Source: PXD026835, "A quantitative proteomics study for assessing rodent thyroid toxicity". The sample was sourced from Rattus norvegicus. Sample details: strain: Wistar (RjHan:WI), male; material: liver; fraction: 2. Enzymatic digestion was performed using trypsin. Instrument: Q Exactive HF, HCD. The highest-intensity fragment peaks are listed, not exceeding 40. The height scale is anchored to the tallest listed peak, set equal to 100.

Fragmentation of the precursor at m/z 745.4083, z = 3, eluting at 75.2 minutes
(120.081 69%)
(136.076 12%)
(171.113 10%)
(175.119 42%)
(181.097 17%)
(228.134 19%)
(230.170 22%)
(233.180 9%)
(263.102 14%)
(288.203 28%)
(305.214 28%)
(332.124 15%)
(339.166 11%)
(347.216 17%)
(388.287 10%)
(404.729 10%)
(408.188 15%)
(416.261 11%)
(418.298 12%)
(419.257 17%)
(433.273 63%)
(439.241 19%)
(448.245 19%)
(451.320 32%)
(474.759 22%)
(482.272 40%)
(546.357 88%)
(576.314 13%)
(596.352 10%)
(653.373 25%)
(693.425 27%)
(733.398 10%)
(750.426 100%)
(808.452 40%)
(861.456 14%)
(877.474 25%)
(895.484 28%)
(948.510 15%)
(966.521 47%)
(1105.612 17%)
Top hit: (tmtpro)-QLFDSAVGAVQPGPM(ox)LQR (likely, 80%)
Precursor neutral mass: 2233.203 Da
Fragment annotation: 120.081 immonium F | 171.113 AV internal | 175.119 y_1+ | 228.134 VQ internal | 263.102 FD internal | 305.214 cleaved tag | 416.261 y_3+ | 433.273 b_1+ | 546.357 b_2+ | 596.352 y_5-CH4SO+ | 653.373 y_6-CH4SO+ | 693.425 b_3+ | 750.426 y_7-CH4SO+ | 808.452 b_4+ | 877.474 b_5-H2O+ | 895.484 b_5+ | 948.510 b_6-H2O+ | 966.521 b_6+ | 1105.612 y_11-CH4SO+